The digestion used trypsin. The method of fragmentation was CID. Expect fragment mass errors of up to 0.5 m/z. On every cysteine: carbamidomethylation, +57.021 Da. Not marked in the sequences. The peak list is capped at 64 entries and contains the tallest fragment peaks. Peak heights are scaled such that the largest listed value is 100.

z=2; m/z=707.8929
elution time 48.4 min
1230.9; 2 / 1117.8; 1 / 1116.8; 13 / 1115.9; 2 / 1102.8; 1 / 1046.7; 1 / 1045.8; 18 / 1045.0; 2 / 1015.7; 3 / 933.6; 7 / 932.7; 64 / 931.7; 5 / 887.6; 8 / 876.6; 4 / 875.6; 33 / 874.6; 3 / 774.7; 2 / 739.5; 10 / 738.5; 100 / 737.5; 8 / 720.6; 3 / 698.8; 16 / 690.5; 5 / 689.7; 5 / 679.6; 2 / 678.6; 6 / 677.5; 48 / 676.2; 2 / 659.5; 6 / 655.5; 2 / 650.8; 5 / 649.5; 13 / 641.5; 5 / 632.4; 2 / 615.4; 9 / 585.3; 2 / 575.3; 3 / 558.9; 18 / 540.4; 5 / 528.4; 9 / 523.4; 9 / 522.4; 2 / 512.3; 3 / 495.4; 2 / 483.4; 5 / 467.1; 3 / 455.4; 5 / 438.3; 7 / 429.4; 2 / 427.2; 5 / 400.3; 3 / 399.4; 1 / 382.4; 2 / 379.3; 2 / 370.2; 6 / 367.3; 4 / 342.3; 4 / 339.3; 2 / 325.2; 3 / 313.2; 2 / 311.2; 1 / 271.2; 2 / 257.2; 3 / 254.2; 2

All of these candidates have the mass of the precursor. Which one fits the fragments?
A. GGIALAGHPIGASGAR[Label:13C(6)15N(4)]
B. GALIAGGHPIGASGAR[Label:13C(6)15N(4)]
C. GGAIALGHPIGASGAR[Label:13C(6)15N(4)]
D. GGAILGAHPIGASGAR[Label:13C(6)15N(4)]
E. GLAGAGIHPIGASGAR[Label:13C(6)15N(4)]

C, i.e. GGAIALGHPIGASGAR[Label:13C(6)15N(4)].

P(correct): 0.99
Fragment ions:
y_3	313.2
a_5	342.3
y_4	400.3
a_6	455.4
y_10++	467.1
b_6	483.4
a_7	512.3
b_7-H2O	522.4
y_11++ or b_7-NH3	523.4
y_6	528.4
b_7	540.4
y_12++	558.9
y_13++	615.4
y_7	641.5
a_8	649.5
b_8-H2O	659.5
b_8	677.5
b_8 M+1	678.6
prec-H2O++	698.8
y_8-H2O	720.6
y_8	738.5
y_8 M+1	739.5
y_9	875.6
y_9 M+1	876.6
b_10	887.6
y_10	932.7
y_10 M+1	933.6
b_12	1015.7
y_11	1045.8
y_11 M+1	1046.7
y_12	1116.8
y_12 M+1	1117.8